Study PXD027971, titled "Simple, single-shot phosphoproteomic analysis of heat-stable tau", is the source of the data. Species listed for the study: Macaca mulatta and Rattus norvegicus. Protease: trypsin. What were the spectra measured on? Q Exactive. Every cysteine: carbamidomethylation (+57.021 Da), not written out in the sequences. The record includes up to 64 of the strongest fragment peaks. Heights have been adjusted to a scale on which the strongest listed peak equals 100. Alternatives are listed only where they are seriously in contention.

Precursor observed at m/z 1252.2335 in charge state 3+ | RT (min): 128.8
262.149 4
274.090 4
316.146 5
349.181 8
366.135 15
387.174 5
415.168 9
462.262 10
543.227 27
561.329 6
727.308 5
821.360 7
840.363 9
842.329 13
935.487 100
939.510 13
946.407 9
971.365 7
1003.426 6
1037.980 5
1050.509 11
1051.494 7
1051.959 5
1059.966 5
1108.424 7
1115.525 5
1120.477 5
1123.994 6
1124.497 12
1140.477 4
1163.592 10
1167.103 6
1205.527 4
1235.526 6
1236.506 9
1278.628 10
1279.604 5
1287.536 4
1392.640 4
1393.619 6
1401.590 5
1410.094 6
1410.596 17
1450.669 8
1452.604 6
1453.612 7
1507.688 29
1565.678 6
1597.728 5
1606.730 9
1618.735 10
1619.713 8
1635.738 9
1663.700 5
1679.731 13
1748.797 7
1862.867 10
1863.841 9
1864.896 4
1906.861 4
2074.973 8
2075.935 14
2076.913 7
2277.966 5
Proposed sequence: HGGYQPSDEHKTDLNPDNLQGGDDLDPNYVLSSR picked at isotope +1
Match probability: 0.80
Also possible: HGGYQPSDEHKTDLNPDNLQ[Deamidated]GGDDLDPNYVLSSR 0.05
The 1 Da shift has two readings: isotope or deamidation.
Species: Rattus norvegicus; Neutral mass: 3753.679 Da (M+1 peak)
Labelled peaks (best match): y2 = 262.15, y3 = 349.18, a4 = 387.17, b4 = 415.17, y4 = 462.26, b5 = 543.23, y5 = 561.33, b7 = 727.31, b15++ = 840.36, b8 = 842.33, y8 = 935.49, b17++ = 946.41, b9 = 971.37, b18++ = 1003.43, y19++ = 1037.98, y9 = 1050.51, b19++ = 1059.97, b10 = 1108.42, b20++ = 1123.99, b20++ isotope = 1124.50, y10 = 1163.59, y11 = 1278.63, b24-NH3++ = 1287.54, b26-NH3++ = 1401.59, b26++ = 1410.09, b26++ isotope = 1410.60, y13 = 1450.67, b13 = 1452.60, b13 isotope = 1453.61, y14 = 1507.69, b14 = 1565.68, y29-NH3++ = 1597.73, y15-NH3 = 1618.74, y15 = 1635.74, b15 = 1679.73, y17 = 1862.87, y19 = 2074.97